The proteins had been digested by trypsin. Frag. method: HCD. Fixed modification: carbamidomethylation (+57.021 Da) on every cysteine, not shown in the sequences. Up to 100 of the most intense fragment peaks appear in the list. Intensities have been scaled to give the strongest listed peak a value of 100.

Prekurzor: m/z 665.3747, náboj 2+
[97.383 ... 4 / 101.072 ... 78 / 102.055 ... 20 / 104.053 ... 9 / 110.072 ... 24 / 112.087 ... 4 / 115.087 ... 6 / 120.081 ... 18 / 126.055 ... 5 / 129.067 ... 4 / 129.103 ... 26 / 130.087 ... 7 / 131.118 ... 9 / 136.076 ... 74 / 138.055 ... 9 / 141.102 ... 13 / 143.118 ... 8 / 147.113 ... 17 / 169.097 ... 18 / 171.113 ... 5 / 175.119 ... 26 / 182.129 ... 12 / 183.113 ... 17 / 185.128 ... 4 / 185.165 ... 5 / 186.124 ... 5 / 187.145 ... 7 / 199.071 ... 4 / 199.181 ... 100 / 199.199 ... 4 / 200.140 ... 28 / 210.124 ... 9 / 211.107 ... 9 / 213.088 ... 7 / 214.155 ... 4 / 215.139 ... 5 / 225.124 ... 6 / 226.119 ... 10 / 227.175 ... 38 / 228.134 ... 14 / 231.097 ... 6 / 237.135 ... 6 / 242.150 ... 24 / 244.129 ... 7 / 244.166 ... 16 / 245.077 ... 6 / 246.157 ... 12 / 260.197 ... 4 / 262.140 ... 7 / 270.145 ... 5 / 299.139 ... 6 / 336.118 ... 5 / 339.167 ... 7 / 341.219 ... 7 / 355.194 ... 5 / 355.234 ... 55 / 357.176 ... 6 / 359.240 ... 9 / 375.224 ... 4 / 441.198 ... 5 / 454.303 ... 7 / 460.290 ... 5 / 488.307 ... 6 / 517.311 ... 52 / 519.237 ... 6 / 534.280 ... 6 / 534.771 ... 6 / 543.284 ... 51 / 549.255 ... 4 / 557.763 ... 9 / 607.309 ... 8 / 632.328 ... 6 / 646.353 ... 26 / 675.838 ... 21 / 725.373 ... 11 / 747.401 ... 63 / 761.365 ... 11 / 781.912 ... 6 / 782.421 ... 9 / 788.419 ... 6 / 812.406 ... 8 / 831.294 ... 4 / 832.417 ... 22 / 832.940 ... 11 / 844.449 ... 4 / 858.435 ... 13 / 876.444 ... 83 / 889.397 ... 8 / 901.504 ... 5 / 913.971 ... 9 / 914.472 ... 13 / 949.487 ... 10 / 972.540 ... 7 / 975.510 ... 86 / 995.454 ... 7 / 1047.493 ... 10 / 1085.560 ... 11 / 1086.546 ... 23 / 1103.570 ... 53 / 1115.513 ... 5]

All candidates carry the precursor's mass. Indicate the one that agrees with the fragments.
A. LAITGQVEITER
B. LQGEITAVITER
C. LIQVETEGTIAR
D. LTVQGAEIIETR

C

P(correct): 99%
Peak identities: 101.072 = Q immonium, 102.055 = E immonium, 112.087 = R-NH3 immonium, 175.119 = y1, 185.128 = IA internal, 187.145 = TI-CO internal, 199.181 = a2, 200.140 = QV-CO internal, 213.088 = ET-H2O internal, 214.155 = IQ-CO internal, 215.139 = TI internal, 227.175 = b2, 228.134 = QV internal, 231.097 = ET internal, 242.150 = IQ internal, 246.157 = y2, 339.167 = QVE-H2O internal, 341.219 = IQV internal, 355.234 = b3, 357.176 = QVE internal, 359.240 = y3, 454.303 = b4, 460.290 = y4, 517.311 = y5, 543.284 = y10-H2O^2, 646.353 = y6, 747.401 = y7, 858.435 = y8-H2O, 876.444 = y8, 975.510 = y9, 1085.560 = y10-H2O, 1086.546 = y10-NH3, 1103.570 = y10